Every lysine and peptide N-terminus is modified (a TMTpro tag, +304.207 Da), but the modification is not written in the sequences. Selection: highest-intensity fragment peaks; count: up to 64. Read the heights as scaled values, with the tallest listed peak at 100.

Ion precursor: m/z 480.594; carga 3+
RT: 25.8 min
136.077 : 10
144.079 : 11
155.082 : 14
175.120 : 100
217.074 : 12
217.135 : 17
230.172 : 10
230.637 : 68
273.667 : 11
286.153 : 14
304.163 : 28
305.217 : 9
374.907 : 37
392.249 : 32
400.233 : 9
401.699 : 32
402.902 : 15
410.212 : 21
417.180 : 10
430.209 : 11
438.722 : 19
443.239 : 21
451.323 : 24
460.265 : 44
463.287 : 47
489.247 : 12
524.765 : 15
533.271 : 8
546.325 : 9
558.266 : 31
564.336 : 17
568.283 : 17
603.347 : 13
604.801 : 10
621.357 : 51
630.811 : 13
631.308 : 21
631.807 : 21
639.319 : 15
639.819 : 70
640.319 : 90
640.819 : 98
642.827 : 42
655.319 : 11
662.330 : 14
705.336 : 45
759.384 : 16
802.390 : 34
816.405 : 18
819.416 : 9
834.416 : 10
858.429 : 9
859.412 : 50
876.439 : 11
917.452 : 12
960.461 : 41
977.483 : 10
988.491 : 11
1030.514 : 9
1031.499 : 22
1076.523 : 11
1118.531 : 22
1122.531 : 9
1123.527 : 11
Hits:
  SATGPFDRER (high)
Elemental formula: C55[13C]7H99N17[15N]2O20
Share of listed intensity explained: 55%
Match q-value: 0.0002
Species: Mus musculus
Explained peaks:
  155.08 internal-GP
  175.12 y1
  230.64 y3^2+
  286.15 y2-18
  304.16 y2
  305.22 cleaved tag
  392.25 b1
  401.70 y6-17^2+
  410.21 y6^2+
  417.18 internal-GPFD
  430.21 y7-17^2+
  438.72 y7^2+
  443.24 y3-17
  460.27 y3
  463.29 b2
  489.25 y8^2+
  524.77 y9^2+
  546.33 b3-18
  558.27 y4-17
  564.34 b3
  603.35 b4-18
  621.36 b4
  705.34 y5-17
  802.39 y6-17
  819.42 y6
  858.43 y7-18
  859.41 y7-17
  876.44 y7
  960.46 y8-17
  977.48 y8
  1030.51 y9-18
  1031.50 y9-17

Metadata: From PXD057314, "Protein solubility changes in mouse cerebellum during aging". The sample was sourced from Mus musculus. Conditions of this sample: run type: fraction series; material: cerebellum; fraction: 54. Cleaved with trypsin. The peptide ions were fragmented by HCD; the mass spectrometer was Orbitrap Exploris 480.